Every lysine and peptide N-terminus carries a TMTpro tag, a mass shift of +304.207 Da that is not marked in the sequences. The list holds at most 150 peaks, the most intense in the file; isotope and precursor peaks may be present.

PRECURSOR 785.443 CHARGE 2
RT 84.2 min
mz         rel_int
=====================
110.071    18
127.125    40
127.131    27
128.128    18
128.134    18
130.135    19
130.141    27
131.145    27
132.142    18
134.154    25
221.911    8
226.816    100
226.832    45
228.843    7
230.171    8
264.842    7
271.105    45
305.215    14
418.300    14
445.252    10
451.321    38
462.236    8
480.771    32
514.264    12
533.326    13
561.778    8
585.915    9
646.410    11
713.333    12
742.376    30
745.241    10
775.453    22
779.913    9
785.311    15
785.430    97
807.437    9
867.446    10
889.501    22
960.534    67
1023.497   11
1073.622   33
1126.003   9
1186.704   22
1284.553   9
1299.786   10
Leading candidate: LDLENAILIHD, almost certain, 99%
PTMs: only the fixed ones; Molecular formula: C64[13C]7H117N15[15N]2O22; Intensity explained: 50%; Bonds covered: 9 of 10; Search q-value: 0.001; Observed mass: 1568.871 Da; Peptide ends: one end was not made by the enzyme; Order taken from the database: H10-D11
Peaks accounted for:
110.071: imm H
127.125: tag reporter
127.131: tag reporter
128.128: tag reporter
128.134: tag reporter
130.135: tag reporter
130.141: tag reporter
131.145: tag reporter
132.142: tag reporter
134.154: tag reporter
271.105: y2
305.215: tag ion
418.300: b1
533.326: b2
646.410: b3
775.453: b4
889.501: b5
960.534: b6
1073.622: b7
1186.704: b8
1299.786: b9

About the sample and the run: Digestion: trypsin. The mass spectrometer was Orbitrap Fusion Lumos.